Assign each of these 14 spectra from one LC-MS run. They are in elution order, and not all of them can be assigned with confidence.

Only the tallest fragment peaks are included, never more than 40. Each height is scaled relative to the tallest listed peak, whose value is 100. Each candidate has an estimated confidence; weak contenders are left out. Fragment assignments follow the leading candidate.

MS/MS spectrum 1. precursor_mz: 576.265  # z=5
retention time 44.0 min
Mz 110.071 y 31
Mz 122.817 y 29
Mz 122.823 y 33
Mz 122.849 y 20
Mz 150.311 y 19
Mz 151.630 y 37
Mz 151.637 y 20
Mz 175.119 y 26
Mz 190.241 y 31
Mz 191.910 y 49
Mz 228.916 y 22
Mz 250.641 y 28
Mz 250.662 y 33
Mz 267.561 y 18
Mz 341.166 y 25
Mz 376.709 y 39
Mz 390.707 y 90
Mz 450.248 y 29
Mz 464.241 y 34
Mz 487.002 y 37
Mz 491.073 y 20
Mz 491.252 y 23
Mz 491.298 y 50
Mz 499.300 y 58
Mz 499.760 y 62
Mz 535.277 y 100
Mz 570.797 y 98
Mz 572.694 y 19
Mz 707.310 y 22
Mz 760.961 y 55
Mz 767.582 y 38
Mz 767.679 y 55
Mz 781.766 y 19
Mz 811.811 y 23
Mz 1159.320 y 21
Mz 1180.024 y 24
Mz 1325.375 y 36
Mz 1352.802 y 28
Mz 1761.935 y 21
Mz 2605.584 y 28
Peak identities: 110.071 Imm-H, 175.119 y(1), 390.707 b(5)^2, 464.241 b(6)^2, 499.300 y(4), 499.760 b(7)^2, 535.277 b(8)^2, 570.797 b(9)^2
Ranked matches:
1. (+304.21)-HSGGHFAAAVQAMDC(+57.02)ETHS(+79.97)PQVR	fair, 75%
2. (+304.21)-HSGGHFAAAVQAMDC(+57.02)ET(+79.97)HSPQVR	speculative, 15%

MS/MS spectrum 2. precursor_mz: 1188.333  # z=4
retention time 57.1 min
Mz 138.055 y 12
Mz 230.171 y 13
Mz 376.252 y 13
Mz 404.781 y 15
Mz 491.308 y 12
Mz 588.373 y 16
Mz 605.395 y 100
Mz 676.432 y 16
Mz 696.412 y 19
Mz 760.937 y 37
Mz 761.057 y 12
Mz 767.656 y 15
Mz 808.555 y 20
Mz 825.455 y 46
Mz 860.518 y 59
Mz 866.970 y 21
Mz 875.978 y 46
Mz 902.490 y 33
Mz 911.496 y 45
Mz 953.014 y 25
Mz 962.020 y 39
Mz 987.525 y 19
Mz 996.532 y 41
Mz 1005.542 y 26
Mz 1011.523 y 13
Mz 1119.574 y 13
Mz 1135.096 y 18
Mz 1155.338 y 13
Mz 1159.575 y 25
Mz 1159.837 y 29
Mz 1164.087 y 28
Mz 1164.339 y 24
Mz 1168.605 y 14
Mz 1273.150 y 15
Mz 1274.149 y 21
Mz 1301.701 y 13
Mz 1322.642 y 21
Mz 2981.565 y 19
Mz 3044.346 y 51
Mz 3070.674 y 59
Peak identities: 376.252 b(1), 404.781 b(2)^2, 588.373 b(6)^2, 605.395 y(3), 676.432 y(4), 696.412 b(8)^2, 760.937 b(9)^2, 808.555 b(2), 825.455 b(10)^2, 860.518 y(6), 866.970 b(11)-18^2, 875.978 b(11)^2, 902.490 b(12)-18^2, 911.496 b(12)^2, 953.014 b(13)-18^2, 962.020 b(13)^2, 996.532 b(14)-18^2, 1005.542 b(14)^2, 1301.701 y(10)
Ranked matches:
1. (+304.21)-AK(+304.21)PAAQSEEETATSPAAS(+79.97)PTPQSAERS(+79.97)PSQEPSAPGK(+304.21)	speculative, 20%
2. (+304.21)-AK(+304.21)PAAQSEEETATSPAASPT(+79.97)PQSAERS(+79.97)PSQEPSAPGK(+304.21)	speculative, 15%
3. (+304.21)-AK(+304.21)PAAQSEEETATSPAASPTPQS(+79.97)AERS(+79.97)PSQEPSAPGK(+304.21)	speculative, 10%
4. (+304.21)-AK(+304.21)PAAQSEEETATS(+79.97)PAASPTPQSAERS(+79.97)PSQEPSAPGK(+304.21)	speculative, 10%
5. another sequence or form	tentative, 45%

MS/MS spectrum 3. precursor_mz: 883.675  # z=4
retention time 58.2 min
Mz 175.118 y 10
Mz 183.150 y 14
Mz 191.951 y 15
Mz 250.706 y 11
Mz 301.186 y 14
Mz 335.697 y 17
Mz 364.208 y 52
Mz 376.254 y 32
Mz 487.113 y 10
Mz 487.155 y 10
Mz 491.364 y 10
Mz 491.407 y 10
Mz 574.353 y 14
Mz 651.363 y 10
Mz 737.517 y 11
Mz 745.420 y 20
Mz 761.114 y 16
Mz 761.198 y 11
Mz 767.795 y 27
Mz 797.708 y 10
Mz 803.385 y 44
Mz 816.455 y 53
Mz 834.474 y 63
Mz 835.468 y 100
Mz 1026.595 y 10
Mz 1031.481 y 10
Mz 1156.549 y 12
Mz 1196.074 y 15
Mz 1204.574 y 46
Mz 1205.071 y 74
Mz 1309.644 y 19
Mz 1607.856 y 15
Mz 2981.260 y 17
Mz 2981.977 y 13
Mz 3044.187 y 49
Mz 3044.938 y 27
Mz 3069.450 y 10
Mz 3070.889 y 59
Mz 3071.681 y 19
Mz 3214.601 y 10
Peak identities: 175.118 y(1), 376.254 b(1), 745.420 b(5), 816.455 b(6), 1026.595 b(8), 1204.574 y(22)-98^2, 1205.071 y(22)-98^2 13C, 1309.644 y(24)-98^2
Ranked matches:
1. (+304.21)-APQSGAPLPSSGNEQHSSASIFEHVDRVS(+79.97)R	speculative, 15%
2. (+304.21)-APQSGAPLPSSGNEQHS(+79.97)SASIFEHVDRVSR	speculative, 10%
3. (+304.21)-APQSGAPLPSS(+79.97)GNEQHSSASIFEHVDRVSR	speculative, 10%
4. (+304.21)-APQSGAPLPS(+79.97)SGNEQHSSASIFEHVDRVSR	speculative, 10%
5. another sequence or form	tentative, 55%

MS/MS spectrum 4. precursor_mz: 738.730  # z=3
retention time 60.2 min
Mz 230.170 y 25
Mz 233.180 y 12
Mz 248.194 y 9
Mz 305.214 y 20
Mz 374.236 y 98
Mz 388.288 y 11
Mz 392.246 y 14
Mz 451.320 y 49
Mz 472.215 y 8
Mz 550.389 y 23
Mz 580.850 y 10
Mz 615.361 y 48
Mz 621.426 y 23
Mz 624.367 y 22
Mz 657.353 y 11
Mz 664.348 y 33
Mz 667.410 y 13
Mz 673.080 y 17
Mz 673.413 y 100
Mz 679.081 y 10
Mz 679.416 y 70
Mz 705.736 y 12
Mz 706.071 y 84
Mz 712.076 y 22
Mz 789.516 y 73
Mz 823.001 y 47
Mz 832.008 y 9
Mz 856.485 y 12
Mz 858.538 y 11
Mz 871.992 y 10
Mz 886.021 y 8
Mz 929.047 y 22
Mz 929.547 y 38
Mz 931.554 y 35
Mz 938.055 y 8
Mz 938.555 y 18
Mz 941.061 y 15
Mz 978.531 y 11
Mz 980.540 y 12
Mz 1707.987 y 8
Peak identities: 305.214 cleaved tag, 451.320 y(1), 472.215 b(1), 550.389 y(2), 580.850 b(6)-98^2, 621.426 y(3), 657.353 b(4)-98, 664.348 b(7)-98^2, 706.071 parent-98^3, 789.516 y(5), 823.001 y(11)-98^2, 858.538 y(6)-98, 871.992 y(11)^2
Ranked matches:
1. (+304.21)-S(+79.97)PGEAK(+304.21)S(+79.97)PAAVK(+304.21)	firm, 99%
Calculated monoisotopic mass: 2213.1680 Da
Share of listed intensity explained: 37%
Bond coverage: 5 of 11

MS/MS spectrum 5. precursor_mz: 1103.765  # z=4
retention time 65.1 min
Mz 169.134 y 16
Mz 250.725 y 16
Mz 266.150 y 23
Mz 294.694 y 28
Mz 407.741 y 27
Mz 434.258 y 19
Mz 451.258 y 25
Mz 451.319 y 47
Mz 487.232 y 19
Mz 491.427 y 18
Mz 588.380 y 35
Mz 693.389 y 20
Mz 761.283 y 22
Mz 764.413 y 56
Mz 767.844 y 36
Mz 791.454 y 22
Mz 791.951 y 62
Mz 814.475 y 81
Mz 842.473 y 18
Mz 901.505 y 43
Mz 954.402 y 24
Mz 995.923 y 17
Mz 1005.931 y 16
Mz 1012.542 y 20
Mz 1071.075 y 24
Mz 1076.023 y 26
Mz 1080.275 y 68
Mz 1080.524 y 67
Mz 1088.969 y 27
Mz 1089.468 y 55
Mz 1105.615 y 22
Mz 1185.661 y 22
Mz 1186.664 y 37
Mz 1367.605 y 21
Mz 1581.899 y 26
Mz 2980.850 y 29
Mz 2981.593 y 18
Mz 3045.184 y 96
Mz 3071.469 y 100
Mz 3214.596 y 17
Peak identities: 294.694 y(2)^2, 407.741 y(4)^2, 434.258 b(1), 451.258 y(5)^2, 451.319 y(1), 588.380 y(2), 693.389 y(10)^2, 764.413 b(4), 791.454 y(12)^2, 814.475 y(4), 901.505 y(5), 1012.542 y(6)-17, 1185.661 y(8), 1581.899 y(12)
Ranked matches:
1. (+304.21)-ETTQPETC(+57.02)DGHGC(+57.02)ETVS(+79.97)PSNSATPVSLGVQSPEHK(+304.21)	tentative, 45%
2. (+304.21)-ETTQPET(+79.97)C(+57.02)DGHGC(+57.02)ETVSPSNSATPVSLGVQSPEHK(+304.21)	speculative, 25%
3. (+304.21)-ETTQPETC(+57.02)DGHGC(+57.02)ET(+79.97)VSPSNSATPVSLGVQSPEHK(+304.21)	speculative, 5%
4. another sequence or form	speculative, 25%

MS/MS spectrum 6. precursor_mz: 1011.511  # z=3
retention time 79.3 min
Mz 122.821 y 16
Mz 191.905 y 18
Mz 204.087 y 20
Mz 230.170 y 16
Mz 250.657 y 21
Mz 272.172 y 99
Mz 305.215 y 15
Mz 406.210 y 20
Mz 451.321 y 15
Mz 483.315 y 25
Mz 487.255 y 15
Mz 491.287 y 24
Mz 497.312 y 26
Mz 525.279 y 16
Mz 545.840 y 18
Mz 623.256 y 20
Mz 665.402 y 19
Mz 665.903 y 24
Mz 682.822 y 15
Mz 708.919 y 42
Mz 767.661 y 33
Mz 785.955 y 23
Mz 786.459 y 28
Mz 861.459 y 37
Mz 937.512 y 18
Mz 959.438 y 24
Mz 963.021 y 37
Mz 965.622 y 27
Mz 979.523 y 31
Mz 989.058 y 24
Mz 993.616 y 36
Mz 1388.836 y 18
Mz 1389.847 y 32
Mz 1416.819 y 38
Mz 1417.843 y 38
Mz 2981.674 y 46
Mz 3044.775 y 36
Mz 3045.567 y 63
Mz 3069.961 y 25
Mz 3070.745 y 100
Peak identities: 272.172 y(2), 305.215 cleaved tag, 497.312 b(7)^2, 525.279 y(5)-98, 545.840 b(8)^2, 623.256 y(5), 665.402 b(11)^2, 665.903 b(11)^2 13C, 682.822 y(14)-98^2, 708.919 b(12)^2, 785.955 b(14)^2, 786.459 b(14)^2 13C, 861.459 y(9)-98, 959.438 y(9), 965.622 a(7), 993.616 b(7), 1388.836 a(12), 1416.819 b(12)
Ranked matches:
1. (+304.21)-RAPPGPLPPAASPGPPAAS(+79.97)PPAAPSS(+79.97)PR	good, 85%
2. another sequence or form	speculative, 15%
Calculated monoisotopic mass: 3031.5007 Da
Share of listed intensity explained: 44%
Bond coverage: 8 of 27

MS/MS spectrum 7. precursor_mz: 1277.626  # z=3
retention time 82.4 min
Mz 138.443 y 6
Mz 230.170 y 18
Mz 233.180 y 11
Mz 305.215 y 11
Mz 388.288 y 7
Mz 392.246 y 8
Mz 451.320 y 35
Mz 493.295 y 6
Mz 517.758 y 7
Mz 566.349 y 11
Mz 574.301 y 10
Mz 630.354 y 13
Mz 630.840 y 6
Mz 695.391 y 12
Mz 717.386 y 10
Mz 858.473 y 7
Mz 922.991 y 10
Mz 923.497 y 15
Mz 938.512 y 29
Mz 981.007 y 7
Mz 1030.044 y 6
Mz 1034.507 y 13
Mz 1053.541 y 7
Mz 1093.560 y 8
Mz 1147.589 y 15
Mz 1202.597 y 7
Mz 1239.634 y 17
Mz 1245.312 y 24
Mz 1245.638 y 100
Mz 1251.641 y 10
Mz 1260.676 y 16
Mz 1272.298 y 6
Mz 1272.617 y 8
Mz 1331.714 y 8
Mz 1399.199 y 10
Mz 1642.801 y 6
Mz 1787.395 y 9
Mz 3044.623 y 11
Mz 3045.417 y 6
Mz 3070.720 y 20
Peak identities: 305.215 cleaved tag, 392.246 b(1), 451.320 y(1), 493.295 b(2), 517.758 b(7)^2, 566.349 y(2), 574.301 b(8)^2, 630.354 b(3), 630.840 b(9)^2, 695.391 y(3), 717.386 b(4), 938.512 y(6), 1034.507 b(7), 1147.589 b(8), 1260.676 b(9), 1331.714 b(10), 1399.199 y(20)^2
Ranked matches:
1. (+304.21)-STHSSTELLAS(+79.97)MGSVDETK(+304.21)ENGSVEDK(+304.21)	tentative, 40%
2. (+304.21)-STHSSTELLASMGS(+79.97)VDETK(+304.21)ENGSVEDK(+304.21)	speculative, 35%
3. (+304.21)-STHSSTELLASMGSVDET(+79.97)K(+304.21)ENGSVEDK(+304.21)	speculative, 10%

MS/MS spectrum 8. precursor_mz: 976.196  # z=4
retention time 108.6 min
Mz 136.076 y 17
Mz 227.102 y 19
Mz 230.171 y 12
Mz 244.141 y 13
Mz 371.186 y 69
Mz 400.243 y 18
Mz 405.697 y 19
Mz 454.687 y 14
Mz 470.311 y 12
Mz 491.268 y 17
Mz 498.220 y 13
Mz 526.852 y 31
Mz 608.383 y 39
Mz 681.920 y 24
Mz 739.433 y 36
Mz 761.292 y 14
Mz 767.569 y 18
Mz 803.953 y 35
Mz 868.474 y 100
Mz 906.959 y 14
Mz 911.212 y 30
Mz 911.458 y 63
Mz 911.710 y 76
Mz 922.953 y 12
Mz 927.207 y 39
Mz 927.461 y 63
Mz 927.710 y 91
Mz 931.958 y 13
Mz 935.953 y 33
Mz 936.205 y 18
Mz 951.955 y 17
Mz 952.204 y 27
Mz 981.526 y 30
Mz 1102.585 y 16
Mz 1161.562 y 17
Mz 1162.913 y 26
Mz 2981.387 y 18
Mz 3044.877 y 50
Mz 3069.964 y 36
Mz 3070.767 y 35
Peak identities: 136.076 Imm-Y, 244.141 y(2)-98, 371.186 y(6)-98^2, 400.243 y(3)-98, 454.687 y(7)-98^2, 470.311 b(3)^2, 498.220 y(3), 526.852 b(4)^2, 608.383 b(5)^2, 681.920 b(6)^2, 739.433 b(7)^2, 803.953 b(8)^2, 868.474 b(9)^2, 981.526 b(11)^2, 1102.585 b(13)^2
Ranked matches:
1. (+304.21)-K(+304.21)TTLYFDEEPELEM(+15.99)ESLTDS(+79.97)PEDRS(+79.97)R	firm, 98%
Calculated monoisotopic mass: 3900.7551 Da
Share of listed intensity explained: 37%
Bond coverage: 10 of 25

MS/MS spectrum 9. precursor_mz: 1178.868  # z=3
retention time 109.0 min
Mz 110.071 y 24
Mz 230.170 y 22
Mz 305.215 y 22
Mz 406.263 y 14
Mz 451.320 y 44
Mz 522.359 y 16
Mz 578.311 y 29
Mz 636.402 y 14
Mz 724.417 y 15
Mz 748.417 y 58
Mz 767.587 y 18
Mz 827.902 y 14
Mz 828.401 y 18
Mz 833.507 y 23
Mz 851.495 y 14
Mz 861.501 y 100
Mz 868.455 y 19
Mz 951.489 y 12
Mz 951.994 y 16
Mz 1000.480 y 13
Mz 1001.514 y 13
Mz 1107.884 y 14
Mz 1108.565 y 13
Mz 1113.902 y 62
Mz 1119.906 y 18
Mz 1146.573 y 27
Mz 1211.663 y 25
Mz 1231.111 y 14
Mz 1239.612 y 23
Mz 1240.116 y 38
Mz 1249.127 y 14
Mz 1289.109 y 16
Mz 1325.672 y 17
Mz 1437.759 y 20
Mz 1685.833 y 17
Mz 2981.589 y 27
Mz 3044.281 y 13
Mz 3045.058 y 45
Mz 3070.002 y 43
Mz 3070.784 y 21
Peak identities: 110.071 Imm-H, 305.215 cleaved tag, 451.320 y(1), 522.359 y(2), 636.402 y(3), 851.495 y(5), 1325.672 y(9)
Ranked matches:
1. (+304.21)-M(+15.99)GQAGS(+79.97)TISNS(+79.97)HAQPFDFPDDSQNAK(+304.21)	speculative, 20%
2. (+304.21)-M(+15.99)GQAGS(+79.97)TIS(+79.97)NSHAQPFDFPDDSQNAK(+304.21)	speculative, 15%
3. (+304.21)-M(+15.99)GQAGS(+79.97)T(+79.97)ISNSHAQPFDFPDDSQNAK(+304.21)	speculative, 5%
4. (+304.21)-M(+15.99)GQAGST(+79.97)ISNS(+79.97)HAQPFDFPDDSQNAK(+304.21)	speculative, 5%
5. another sequence or form	tentative, 55%

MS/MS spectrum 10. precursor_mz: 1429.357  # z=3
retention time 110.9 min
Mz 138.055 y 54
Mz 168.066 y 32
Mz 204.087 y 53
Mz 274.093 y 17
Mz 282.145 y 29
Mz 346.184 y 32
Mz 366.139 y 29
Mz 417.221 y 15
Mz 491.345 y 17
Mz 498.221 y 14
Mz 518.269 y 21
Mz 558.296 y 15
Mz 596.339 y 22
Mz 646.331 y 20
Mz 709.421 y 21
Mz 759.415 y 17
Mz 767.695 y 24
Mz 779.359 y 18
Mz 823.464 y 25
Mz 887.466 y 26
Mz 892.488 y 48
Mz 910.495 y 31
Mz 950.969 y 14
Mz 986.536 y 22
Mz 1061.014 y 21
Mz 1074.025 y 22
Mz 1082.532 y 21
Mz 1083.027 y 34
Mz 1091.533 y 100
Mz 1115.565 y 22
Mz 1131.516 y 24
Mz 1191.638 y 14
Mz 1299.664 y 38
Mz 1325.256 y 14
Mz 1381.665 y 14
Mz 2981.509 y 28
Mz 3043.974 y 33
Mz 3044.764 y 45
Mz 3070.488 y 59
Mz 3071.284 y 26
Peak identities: 282.145 int. SPP, 346.184 y(4), 417.221 y(5), 498.221 int. PGVED, 518.269 y(6), 558.296 y(11)^2, 596.339 b(2), 646.331 y(7), 709.421 b(3), 759.415 y(8), 823.464 b(4), 887.466 y(9), 892.488 b(5)-18, 910.495 b(5), 950.969 y(19)^2, 986.536 y(10), 1082.532 y(22)-98^2, 1083.027 y(22)-98^2 13C, 1115.565 y(11), 1131.516 y(22)^2, 1191.638 b(8), 1299.664 y(13)
Ranked matches:
1. (+304.21)-QYLNSPPSPGVEDPAPAPPS(+79.97)PGVC(+57.02)TSPSEVQLQTAGGGR	tentative, 60%
2. (+304.21)-QYLNSPPSPGVEDPAPAPPSPGVC(+57.02)TS(+79.97)PSEVQLQTAGGGR	speculative, 20%
3. another sequence or form	speculative, 20%

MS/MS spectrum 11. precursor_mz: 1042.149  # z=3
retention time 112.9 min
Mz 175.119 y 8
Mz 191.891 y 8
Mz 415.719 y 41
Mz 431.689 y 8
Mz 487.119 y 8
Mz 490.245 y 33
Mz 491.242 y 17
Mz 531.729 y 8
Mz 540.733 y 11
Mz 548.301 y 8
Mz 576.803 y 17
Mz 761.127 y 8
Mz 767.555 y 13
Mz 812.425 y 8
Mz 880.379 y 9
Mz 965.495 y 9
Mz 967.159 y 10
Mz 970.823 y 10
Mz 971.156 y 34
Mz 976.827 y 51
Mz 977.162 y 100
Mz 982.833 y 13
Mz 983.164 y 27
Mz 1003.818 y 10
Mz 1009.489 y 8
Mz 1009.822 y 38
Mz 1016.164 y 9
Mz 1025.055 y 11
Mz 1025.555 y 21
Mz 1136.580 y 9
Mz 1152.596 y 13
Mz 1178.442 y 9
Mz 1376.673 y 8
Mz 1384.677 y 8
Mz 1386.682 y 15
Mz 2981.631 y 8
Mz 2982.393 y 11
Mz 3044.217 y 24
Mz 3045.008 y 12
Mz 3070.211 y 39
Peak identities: 175.119 y(1), 415.719 y(7)^2, 490.245 y(4), 548.301 b(3)-98, 576.803 y(11)-98^2, 812.425 y(7)-18, 880.379 b(6)-98, 965.495 y(18)-17^2, 1009.489 parent-98^3, 1025.055 y(20)-98^2, 1025.555 y(20)-98^2 13C, 1152.596 y(11)-98, 1178.442 b(8)
Ranked matches:
1. (+304.21)-SSS(+79.97)C(+57.02)GDAELLGQATLPVGS(+79.97)PSRPMSR	speculative, 30%
2. (+304.21)-S(+79.97)SSC(+57.02)GDAELLGQATLPVGS(+79.97)PSRPMSR	speculative, 25%
3. (+304.21)-SS(+79.97)SC(+57.02)GDAELLGQATLPVGS(+79.97)PSRPMSR	speculative, 25%
4. another sequence or form	speculative, 20%

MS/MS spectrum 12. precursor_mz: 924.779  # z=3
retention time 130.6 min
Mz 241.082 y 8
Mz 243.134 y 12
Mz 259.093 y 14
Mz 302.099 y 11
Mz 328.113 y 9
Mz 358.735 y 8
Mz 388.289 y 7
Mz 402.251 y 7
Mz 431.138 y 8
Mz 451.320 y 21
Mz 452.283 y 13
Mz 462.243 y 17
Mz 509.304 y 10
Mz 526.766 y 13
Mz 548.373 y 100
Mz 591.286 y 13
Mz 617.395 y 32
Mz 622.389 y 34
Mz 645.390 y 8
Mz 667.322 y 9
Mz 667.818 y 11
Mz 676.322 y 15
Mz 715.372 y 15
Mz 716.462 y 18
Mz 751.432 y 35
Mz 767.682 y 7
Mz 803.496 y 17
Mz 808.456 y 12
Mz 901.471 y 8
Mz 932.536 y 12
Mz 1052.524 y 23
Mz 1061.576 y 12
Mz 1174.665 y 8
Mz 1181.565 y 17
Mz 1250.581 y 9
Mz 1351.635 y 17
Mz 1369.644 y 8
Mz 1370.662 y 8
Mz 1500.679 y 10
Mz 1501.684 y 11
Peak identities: 241.082 int. EE-18, 243.134 int. LE, 259.093 int. EE, 302.099 int. EGD, 358.735 y(4)-98^2, 402.251 y(5)-98^2, 431.138 int. EGDE, 451.320 y(1), 452.283 b(1), 509.304 b(2), 548.373 y(2), 617.395 y(3)-98, 622.389 b(3), 715.372 y(3), 716.462 y(4)-98, 751.432 b(4), 803.496 y(5)-98, 808.456 b(5), 901.471 y(5), 932.536 y(6)-98, 1052.524 b(7), 1061.576 y(7)-98, 1174.665 y(8)-98, 1181.565 b(8), 1250.581 b(9)-18, 1351.635 b(10)-18, 1369.644 b(10), 1500.679 b(11), 1501.684 b(11) 13C
Ranked matches:
1. (+304.21)-FGLEGDEESTMLEESVS(+79.97)PK(+304.21)	firm, 99%
Calculated monoisotopic mass: 2771.3110 Da
Share of listed intensity explained: 81%
Bond coverage: 13 of 18

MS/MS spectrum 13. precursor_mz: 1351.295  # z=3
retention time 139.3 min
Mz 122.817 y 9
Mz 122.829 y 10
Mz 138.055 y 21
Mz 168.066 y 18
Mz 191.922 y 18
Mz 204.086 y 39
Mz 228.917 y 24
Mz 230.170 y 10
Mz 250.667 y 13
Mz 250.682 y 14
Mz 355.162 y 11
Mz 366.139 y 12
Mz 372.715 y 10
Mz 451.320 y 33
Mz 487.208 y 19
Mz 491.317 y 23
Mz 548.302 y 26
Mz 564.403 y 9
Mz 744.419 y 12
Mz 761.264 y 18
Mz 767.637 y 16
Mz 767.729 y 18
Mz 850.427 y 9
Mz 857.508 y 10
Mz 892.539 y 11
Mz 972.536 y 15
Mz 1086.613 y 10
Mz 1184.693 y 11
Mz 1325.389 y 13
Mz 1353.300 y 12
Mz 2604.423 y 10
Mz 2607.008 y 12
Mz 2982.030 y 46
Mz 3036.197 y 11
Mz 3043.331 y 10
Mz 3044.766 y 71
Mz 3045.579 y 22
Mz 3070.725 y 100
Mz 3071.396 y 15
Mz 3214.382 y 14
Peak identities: 451.320 y(1), 548.302 b(2), 564.403 y(2), 744.419 b(4), 857.508 b(5), 972.536 b(6), 1184.693 b(8)
Ranked matches:
1. (+304.21)-ENPVLDIVS(+79.97)NPEQSAVEQGDS(+79.97)NSSFNEHLK(+304.21)	speculative, 10%
2. (+304.21)-ENPVLDIVS(+79.97)NPEQSAVEQGDSNSS(+79.97)FNEHLK(+304.21)	speculative, 10%
3. (+304.21)-ENPVLDIVS(+79.97)NPEQSAVEQGDSNS(+79.97)SFNEHLK(+304.21)	speculative, 5%
4. (+304.21)-ENPVLDIVS(+79.97)NPEQS(+79.97)AVEQGDSNSSFNEHLK(+304.21)	speculative, 5%
5. another sequence or form	fair, 70%

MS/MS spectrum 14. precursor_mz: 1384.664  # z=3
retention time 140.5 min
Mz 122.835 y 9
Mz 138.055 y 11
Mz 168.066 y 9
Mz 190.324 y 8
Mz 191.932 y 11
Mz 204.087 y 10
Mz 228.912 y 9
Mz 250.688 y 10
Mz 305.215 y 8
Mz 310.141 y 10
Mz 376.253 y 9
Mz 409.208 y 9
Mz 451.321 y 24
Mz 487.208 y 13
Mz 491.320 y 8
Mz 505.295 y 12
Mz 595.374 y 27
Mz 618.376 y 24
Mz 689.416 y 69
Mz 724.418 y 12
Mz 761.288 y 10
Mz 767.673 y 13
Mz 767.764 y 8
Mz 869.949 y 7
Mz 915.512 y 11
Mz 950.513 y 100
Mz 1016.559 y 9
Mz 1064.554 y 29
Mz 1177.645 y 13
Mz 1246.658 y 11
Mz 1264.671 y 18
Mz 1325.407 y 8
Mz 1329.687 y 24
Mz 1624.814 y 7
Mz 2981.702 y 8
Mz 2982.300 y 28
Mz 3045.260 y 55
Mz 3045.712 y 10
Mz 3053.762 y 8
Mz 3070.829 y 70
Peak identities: 305.215 cleaved tag, 376.253 b(1), 451.321 y(1), 505.295 b(2), 595.374 y(3), 618.376 b(3), 689.416 b(4), 724.418 y(4), 915.512 b(6), 950.513 y(6), 1016.559 b(7), 1064.554 y(7), 1177.645 y(8), 1246.658 b(9), 1264.671 y(9), 1329.687 b(10)-98
Ranked matches:
1. (+304.21)-AELAPETTET(+79.97)PVET(+79.97)PETVQATDLSLNPEEGSK(+304.21)	tentative, 50%
2. (+304.21)-AELAPETTET(+79.97)PVETPETVQAT(+79.97)DLSLNPEEGSK(+304.21)	speculative, 15%
3. (+304.21)-AELAPETTET(+79.97)PVETPET(+79.97)VQATDLSLNPEEGSK(+304.21)	speculative, 10%
4. another sequence or form	speculative, 25%

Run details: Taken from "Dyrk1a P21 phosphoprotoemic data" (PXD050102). This one is from Mus musculus. The study characterises knock-in mice carrying a human autism-linked Dyrk1a frameshift mutation (I48K) and tests whether early chronic lithium treatment rescues their phenotypes. Whole-brain phospho-proteomes were compared between wild-type and mutant mice, vehicle- or lithium-treated, at postnatal day 21. Only two fraction runs are deposited, so each run likely holds several conditions. Whole brains snap-frozen, trypsin-digested, fractionated by solid-phase extraction; phosphopeptides enriched by site-specific antibody immunoaffinity (protein A beads); LC-MS/MS on Orbitrap Fusion. Proteins were cut into peptides with trypsin. MS instrument: Orbitrap Fusion | fragmentation: HCD.